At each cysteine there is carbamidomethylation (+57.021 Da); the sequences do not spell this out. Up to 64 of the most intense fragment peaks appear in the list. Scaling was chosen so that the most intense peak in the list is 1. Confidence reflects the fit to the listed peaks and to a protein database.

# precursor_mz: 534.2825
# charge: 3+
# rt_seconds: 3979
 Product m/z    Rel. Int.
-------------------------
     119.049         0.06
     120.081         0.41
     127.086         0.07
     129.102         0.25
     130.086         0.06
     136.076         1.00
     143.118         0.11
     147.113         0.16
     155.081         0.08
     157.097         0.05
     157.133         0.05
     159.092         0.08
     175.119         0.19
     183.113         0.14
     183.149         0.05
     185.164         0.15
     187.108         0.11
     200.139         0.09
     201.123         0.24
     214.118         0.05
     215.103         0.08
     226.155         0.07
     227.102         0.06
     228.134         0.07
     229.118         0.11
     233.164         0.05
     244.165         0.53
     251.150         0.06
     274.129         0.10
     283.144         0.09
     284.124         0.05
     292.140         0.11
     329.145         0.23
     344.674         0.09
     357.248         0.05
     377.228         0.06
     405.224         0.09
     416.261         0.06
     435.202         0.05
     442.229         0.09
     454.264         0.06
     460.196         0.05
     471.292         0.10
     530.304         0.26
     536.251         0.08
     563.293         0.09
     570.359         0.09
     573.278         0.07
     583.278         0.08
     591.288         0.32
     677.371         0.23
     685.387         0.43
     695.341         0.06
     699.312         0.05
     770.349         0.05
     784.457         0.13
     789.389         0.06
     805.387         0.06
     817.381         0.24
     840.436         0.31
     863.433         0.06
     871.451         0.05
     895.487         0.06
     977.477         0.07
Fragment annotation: 147.113 (y1+), 244.165 (y2+), 357.248 (y3+), 471.292 (y4+), 570.359 (y5+), 685.387 (y6+), 784.457 (y7+), 155.081 (b2+), 292.140 (b3+), 405.224 (b4+), 591.288 (b6+), 344.674 (b7++), 817.381 (b8+), 129.102 (y1-H2O+), 130.086 (y1-NH3+), 226.155 (y2-H2O+), 454.264 (y4-NH3+), 895.487 (y8-H2O+), 274.129 (b3-H2O+), 573.278 (b6-H2O+), 127.086 (a2+), 377.228 (a4+), 563.293 (a6+), 789.389 (a8+), 284.124 (int EGP), 329.145 (int DVN), 442.229 (int DVNL)
Plausible peptides: {"GPHIEGPEVDVNLPK": "99%"}
PTMs: none | Calculated monoisotopic mass: 1599.8257 Da | Precursor mass error: -0.0 ppm | Backbone bonds with an ion: 12 of 14 | Protein match: PDZ domain-containing protein (A0A8P4KK15) | Observed mass: 1599.826 Da

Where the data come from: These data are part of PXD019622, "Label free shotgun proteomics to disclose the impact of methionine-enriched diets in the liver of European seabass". Sample organism: Dicentrarchus labrax. Conditions of this sample: material: liver; time: 85 days of feeding. Proteolysis was carried out with trypsin. Spectra from Q Exactive.